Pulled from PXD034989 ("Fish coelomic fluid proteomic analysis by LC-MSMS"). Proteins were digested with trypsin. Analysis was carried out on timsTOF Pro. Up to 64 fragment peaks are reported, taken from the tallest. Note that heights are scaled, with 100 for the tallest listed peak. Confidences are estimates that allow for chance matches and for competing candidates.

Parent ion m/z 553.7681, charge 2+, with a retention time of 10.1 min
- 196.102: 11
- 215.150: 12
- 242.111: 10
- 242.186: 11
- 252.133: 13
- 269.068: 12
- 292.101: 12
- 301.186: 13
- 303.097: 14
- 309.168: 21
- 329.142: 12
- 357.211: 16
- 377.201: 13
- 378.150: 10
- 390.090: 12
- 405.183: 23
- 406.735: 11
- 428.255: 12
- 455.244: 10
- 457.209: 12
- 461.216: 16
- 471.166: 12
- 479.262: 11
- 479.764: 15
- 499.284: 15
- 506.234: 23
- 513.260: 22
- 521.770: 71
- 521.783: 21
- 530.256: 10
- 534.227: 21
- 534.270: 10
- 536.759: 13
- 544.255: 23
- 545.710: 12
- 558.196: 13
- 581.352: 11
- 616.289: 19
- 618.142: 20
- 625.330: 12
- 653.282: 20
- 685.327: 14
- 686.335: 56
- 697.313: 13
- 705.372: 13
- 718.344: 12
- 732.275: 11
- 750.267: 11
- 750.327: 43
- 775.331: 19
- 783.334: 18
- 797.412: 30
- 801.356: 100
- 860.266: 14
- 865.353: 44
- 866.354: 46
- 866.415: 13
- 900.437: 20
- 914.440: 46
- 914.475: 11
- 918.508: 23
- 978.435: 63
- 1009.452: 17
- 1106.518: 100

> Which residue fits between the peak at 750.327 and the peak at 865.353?
The spacing of 115.026 matches aspartate (D), whose residue mass is 115.027.

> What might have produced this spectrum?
{"KIDAAM[+15.9949]C[+57.0215]GPK": "99%"}

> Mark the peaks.
y8-CH4SO at 801.36, p-CH4SO^2 at 521.77, y9 at 978.44, y8+i at 866.35, y9-CH4SO at 914.44, y8 at 865.35, y7 at 750.33, y5-CH4SO at 544.26, b3 at 357.21, y4 at 461.22, b5 at 499.28, y3 at 301.19, b4 at 428.26, b2 at 242.19

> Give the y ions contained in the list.
y3, y4, y7, y8 and y9.

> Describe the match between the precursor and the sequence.
Calculation gives m/z 553.7703, hence an error of -3.9 ppm.

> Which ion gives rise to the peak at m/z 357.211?
What appears at m/z 357.211 is b3, namely the first 3 residues (KID), charge 1+.

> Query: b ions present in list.
b2, b3, b4 and b5.